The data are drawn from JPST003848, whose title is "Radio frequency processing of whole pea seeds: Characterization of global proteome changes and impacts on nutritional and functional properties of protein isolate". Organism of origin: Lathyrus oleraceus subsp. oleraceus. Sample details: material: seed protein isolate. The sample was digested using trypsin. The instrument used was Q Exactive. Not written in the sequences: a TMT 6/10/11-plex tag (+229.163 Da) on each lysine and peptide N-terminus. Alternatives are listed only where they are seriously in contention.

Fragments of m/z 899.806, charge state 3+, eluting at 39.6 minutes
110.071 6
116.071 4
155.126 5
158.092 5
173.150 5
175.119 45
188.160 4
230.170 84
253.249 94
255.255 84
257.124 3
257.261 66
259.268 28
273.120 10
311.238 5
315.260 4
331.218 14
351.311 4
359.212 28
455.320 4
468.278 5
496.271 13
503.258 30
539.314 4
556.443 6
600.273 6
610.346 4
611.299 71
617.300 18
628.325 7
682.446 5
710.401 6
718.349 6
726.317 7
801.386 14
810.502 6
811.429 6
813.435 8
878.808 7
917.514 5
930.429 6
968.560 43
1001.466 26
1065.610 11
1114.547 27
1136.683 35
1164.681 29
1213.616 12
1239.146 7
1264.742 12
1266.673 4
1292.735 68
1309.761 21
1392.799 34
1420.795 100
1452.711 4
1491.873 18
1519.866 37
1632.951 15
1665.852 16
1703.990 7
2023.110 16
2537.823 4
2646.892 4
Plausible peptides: {"EHDKPVQQVIAEM(+15.99)TNGGVDR": 0.99}
Formula: C108[13C]8H191N31[15N]2O38S; Share of listed intensity explained: 68%; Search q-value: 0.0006; Order not fixed by the main ion series: E12-M13, G16-D19
Peak identities:
imm(H)	110.071
y1-NH3	158.092
y1	175.119
intact tag	230.170
int. QQ	257.124
y2-NH3	273.120
a1	331.218
b1	359.212
int. KP	455.320
a2	468.278
b2	496.271
y5	503.258
y6-NH3	600.273
b3	611.299
y6	617.300
int. KPVQ	682.446
y7	718.349
y8-CH4SO	801.386
y9-CH4SO	930.429
b4	968.560
y10-CH4SO	1001.466
b5	1065.610
y11-CH4SO	1114.547
a6	1136.683
b6	1164.681
y12-CH4SO	1213.616
a7	1264.742
b7	1292.735
a8	1392.799
b8	1420.795
a9	1491.873
b9	1519.866
b10	1632.951
y16-CH4SO	1665.852
b11	1703.990
y17-CH4SO	2023.110